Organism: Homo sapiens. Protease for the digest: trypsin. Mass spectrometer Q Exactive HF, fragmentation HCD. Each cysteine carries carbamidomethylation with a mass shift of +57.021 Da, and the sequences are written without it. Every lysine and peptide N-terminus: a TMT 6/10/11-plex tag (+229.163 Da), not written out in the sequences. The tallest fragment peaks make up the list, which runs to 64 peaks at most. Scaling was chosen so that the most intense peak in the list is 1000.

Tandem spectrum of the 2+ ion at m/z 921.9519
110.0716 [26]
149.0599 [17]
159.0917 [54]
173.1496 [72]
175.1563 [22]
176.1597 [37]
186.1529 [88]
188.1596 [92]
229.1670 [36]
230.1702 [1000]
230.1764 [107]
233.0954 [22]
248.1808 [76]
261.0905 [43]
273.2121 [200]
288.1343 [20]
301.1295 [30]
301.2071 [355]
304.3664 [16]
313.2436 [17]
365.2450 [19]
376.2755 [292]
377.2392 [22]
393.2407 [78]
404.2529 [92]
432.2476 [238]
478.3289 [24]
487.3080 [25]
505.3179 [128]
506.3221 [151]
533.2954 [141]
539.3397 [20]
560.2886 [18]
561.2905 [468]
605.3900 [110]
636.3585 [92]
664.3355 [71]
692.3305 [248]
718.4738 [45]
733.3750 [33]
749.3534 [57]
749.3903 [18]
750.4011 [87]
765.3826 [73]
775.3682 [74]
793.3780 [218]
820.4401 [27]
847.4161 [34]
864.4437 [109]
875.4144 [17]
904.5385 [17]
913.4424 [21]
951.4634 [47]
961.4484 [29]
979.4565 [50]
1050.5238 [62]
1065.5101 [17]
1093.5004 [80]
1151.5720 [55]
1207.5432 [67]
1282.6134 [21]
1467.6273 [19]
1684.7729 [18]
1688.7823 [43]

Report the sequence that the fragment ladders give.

From precursor m/z 921.9519 and charge 2+, the neutral mass comes to 1841.889 Da.

We read the y series from the C-terminus, starting from water plus a proton (19.018):
y1 376.2755: +357.2577 = K(+229.16)
y2 505.3179: +129.0424 = E
y3 636.3585: +131.0406 = M
y4 750.4011: +114.0426 = N
y5 864.4437: +114.0426 = N
y6 1050.5238: +186.0801 = W
y7 1151.5720: +101.0482 = T
y8 1282.6134: +131.0414 = M
Last y ion to whole peptide (MH+): 560.28 = a gap, left open

Start at 1.007 (a proton) and follow the b series from the N-terminus:
b1 301.2071: +300.1998 = A with the terminal +229.16
b2 432.2476: +131.0405 = M
b3 561.2905: +129.0429 = E
b4 692.3305: +131.0400 = M
b5 793.3780: +101.0475 = T
b6 979.4565: +186.0785 = W
b7 1093.5004: +114.0439 = N
b8 1207.5432: +114.0428 = N
b10 1467.6273: +260.0841 = possibly E + M (order not shown)
Difference between MH+ less water and the last b ion: 357.26 = K(+229.16)

Sequence matched: AMEMTWNNMEK (theoretical mass 1841.888 Da).

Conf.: 0.99
Identified fragments: 159.0917 [immonium W], 230.1702 [cleaved tag], 233.0954 [int(MT)], 261.0905 [int(ME)], 273.2121 [a1], 288.1343 [int(TW)], 301.1295 [int(WN)], 301.2071 [b1], 376.2755 [y1], 404.2529 [a2], 432.2476 [b2], 487.3080 [y2-H2O], 505.3179 [y2], 533.2954 [a3], 561.2905 [b3], 636.3585 [y3], 664.3355 [a4], 692.3305 [b4], 733.3750 [y4-NH3], 750.4011 [y4], 765.3826 [a5], 775.3682 [b5-H2O], 793.3780 [b5], 847.4161 [y5-NH3], 864.4437 [y5], 913.4424 [parent-NH3++], 951.4634 [a6], 961.4484 [b6-H2O], 979.4565 [b6], 1050.5238 [y6], 1065.5101 [a7], 1093.5004 [b7], 1151.5720 [y7], 1207.5432 [b8], 1282.6134 [y8], 1467.6273 [b10]